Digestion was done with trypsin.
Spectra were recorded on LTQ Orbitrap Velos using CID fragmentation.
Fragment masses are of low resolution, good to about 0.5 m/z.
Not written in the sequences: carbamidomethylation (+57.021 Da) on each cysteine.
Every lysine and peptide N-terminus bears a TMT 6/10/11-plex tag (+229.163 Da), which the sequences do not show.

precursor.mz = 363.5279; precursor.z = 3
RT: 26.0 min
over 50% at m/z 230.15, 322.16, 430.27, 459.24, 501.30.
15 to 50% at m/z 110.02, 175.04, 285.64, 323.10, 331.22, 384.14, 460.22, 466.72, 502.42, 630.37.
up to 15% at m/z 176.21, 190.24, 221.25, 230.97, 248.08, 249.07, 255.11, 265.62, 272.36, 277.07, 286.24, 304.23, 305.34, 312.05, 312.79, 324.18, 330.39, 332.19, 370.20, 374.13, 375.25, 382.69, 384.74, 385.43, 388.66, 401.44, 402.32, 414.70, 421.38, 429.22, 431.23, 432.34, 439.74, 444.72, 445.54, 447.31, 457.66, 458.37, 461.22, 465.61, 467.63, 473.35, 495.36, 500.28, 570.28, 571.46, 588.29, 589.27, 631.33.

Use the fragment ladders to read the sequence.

Given a precursor m/z of 363.5279 and a charge of 3+, the neutral mass equals 1087.562 Da.

The y-ion series, read from the C-terminus, with a start of 19.018 (water plus a proton):
y1 175.04: +156.02 = R
y2 322.16: +147.12 = F
y3 459.24: +137.08 = H
y4 588.29: +129.05 = E
Whole peptide (MH+) minus the last y ion: 500.28 = maybe D + R, after taking off the terminal +229.16; order not shown

Reading the b ions from the N-terminus, with a proton (1.007) as the start:
b2 430.27: +429.26 = maybe A + E, or L/I + S, or T + V, after taking off the terminal +229.16; order not shown
b3 501.30: +71.03 = A
b4 630.37: +129.07 = E
Gap from the last b ion to MH+ - H2O: 440.19 = a gap, left open

Partial sequence: [429.26 Da]AEHFR.

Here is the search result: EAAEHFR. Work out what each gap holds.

(tmt)-EA accounts for the 429.26 gap (calc. 429.243).
The whole peptide comes to 1087.561 Da, against 1087.562 measured.

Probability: 0.99
Fragment matches:
175.04	y1
322.16	y2
459.24	y3
230.15	y3^2+
588.29	y4
330.39	y5^2+
430.27	b2
501.30	b3
630.37	b4
384.14	b5^2+
304.23	y2-18
570.28	y4-18
285.64	y4-18^2+
331.22	a1
110.02	Imm-H
431.23	b2 M+1
460.22	y3 M+1
502.42	b3 M+1
571.46	y4-18 M+1
589.27	y4 M+1
631.33	b4 M+1